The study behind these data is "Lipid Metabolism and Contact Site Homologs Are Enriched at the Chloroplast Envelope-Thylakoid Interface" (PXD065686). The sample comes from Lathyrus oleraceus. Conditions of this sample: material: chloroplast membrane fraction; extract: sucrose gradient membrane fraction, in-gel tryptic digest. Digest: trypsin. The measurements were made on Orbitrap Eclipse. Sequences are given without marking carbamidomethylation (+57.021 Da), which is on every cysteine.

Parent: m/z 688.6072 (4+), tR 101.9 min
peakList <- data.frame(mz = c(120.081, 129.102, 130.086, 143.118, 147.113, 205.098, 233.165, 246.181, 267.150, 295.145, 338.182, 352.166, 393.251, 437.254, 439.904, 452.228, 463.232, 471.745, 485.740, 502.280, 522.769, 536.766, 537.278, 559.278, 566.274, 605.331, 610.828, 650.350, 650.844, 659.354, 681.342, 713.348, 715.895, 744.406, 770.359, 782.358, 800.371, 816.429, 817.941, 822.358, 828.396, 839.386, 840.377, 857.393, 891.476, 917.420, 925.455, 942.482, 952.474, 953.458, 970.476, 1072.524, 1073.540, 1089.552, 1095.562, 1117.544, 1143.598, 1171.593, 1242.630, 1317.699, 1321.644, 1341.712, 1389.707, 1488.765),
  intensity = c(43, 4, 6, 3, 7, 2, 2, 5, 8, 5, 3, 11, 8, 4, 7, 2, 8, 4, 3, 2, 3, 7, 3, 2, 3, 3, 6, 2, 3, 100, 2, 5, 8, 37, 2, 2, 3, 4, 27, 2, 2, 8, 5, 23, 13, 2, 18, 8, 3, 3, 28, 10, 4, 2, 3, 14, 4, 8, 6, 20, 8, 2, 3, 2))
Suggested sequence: TVHNNFSGLFFGIPFTRPNPDFVK, very strong, 99%
Chemical formula: C131H187N33O33 | Theoretical neutral mass: 2750.3969 Da | Mass error: +1.0 ppm | Taxon: Pisum sativum | Observed mass: 2750.400 Da
Interpreted peaks:
m/z 147.113: y1
m/z 246.181: y2
m/z 393.251: y3
m/z 605.331: y5
m/z 816.429: y7
m/z 610.828: y10++
m/z 1317.699: y11
m/z 659.354: y11++
m/z 439.904: y11+++
m/z 715.895: y12++
m/z 744.406: y13++
m/z 817.941: y14++
m/z 891.476: y15++
m/z 338.182: b3
m/z 452.228: b4
m/z 566.274: b5
m/z 800.371: b7
m/z 857.393: b8
m/z 970.476: b9
m/z 485.740: b9++
m/z 1117.544: b10
m/z 559.278: b10++
m/z 1321.644: b12
m/z 129.102: y1-H2O
m/z 130.086: y1-NH3
m/z 650.350: y11-H2O++
m/z 650.844: y11-NH3++
m/z 782.358: b7-H2O
m/z 839.386: b8-H2O
m/z 952.474: b9-H2O
m/z 953.458: b9-NH3
m/z 942.482: a9
m/z 1089.552: a10
m/z 205.098: int(FG)
m/z 267.150: int(FF-CO)
m/z 295.145: int(FF)
m/z 352.166: int(FFG)
m/z 502.280: int(PFTR)
m/z 120.081: imm(F)